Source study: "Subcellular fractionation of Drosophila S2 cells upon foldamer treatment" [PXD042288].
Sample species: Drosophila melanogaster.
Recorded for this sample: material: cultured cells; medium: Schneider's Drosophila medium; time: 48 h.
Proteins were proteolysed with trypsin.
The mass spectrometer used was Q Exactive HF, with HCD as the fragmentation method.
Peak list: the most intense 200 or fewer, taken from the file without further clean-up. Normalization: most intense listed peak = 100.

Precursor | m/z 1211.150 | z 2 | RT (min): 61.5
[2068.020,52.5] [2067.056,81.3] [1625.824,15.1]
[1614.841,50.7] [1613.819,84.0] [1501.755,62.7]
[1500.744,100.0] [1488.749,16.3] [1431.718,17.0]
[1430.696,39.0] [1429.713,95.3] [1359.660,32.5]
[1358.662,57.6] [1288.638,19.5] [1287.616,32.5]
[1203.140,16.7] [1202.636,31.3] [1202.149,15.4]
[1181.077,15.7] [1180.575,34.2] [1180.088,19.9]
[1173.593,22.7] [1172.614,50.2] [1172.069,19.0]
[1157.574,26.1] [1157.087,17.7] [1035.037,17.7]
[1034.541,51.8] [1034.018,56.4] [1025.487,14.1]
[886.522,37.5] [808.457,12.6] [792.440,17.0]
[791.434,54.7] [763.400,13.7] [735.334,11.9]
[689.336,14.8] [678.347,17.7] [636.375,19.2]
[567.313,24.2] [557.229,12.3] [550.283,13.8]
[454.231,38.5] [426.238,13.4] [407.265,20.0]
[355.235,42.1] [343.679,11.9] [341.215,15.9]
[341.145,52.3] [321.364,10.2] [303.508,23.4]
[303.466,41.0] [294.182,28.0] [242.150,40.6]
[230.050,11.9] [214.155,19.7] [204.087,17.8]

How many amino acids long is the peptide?
Peptide length = 22 residues.

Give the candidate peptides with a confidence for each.
1) QLLPENLLAAADGNDHIQTIFK - good, 90%

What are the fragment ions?
294.182: y2; 407.265: y3; 636.375: y5; 886.522: y7; 1172.614: y10; 1287.616: y11; 1358.662: y12; 1429.713: y13; 1500.744: y14; 1613.819: y15; 2067.056: y19; 1034.018: y19++; 242.150: b2; 355.235: b3; 808.457: b7; 678.347: b6-NH3; 791.434: b7-NH3; 214.155: a2; 1202.149: prec-H2O++; 1202.636: prec-NH3++; 341.145: internal PEN; 454.231: internal LPEN; 567.313: internal PENLL; 792.440: b7-NH3 iso1; 1203.140: prec-NH3++ iso1; 1359.660: y12 iso1; 1501.755: y14 iso1

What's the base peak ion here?
The ion y14 gives the peak at m/z 1500.744; it corresponds to the last 14 residues (AAADGNDHIQTIFK), charge 1+.